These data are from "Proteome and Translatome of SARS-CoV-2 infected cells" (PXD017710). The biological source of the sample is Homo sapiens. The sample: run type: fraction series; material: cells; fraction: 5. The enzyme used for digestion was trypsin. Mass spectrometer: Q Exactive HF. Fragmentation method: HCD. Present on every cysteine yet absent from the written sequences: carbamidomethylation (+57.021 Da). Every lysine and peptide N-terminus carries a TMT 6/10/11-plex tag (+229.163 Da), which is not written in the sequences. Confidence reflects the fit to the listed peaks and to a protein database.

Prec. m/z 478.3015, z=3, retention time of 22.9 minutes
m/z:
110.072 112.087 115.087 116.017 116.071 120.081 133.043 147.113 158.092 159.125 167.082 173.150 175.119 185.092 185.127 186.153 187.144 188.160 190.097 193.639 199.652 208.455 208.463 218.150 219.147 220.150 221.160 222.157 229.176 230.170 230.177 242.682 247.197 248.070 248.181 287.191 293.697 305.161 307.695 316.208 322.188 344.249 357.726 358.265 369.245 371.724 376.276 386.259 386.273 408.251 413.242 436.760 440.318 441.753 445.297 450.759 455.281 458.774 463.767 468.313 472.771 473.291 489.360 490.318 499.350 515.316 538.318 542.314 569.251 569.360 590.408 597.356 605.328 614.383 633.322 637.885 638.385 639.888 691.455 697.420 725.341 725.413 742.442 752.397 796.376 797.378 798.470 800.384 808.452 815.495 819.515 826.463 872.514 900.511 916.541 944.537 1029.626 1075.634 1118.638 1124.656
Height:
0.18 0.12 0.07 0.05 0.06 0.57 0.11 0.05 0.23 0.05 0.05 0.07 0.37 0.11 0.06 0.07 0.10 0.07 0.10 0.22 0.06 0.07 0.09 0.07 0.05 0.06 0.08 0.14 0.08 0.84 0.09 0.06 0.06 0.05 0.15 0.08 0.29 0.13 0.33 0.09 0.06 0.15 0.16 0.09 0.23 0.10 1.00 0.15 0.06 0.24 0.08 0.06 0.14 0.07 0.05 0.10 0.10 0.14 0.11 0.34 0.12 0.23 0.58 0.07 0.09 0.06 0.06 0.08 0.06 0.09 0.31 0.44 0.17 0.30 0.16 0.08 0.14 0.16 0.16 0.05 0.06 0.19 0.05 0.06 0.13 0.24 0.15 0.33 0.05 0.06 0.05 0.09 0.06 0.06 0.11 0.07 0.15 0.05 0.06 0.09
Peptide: RVEQTTLK - 99%
Theoretical neutral mass: 1431.8815 Da
Error: +0.8 ppm
Matched intensity: 41%
From protein: TBC1 domain family member 13 (TBC1D13, Q9NVG8)
Position in protein: 161-168
Matched peaks:
376.276  y1
489.360  y2
590.408  y3
691.455  y4
819.515  y5
386.273  b1
193.639  b1²⁺
614.383  b3
307.695  b3²⁺
742.442  b4
371.724  b4²⁺
944.537  b6
472.771  b6²⁺
358.265  y1-H2O
287.191  y3-NH3²⁺
515.316  y7-H2O²⁺
468.313  b2-NH3
597.356  b3-NH3
725.413  b4-NH3
826.463  b5-NH3
413.242  b5-H2O²⁺
463.767  b6-H2O²⁺
916.541  a6
112.087  imm(R-NH3)
230.170  intact tag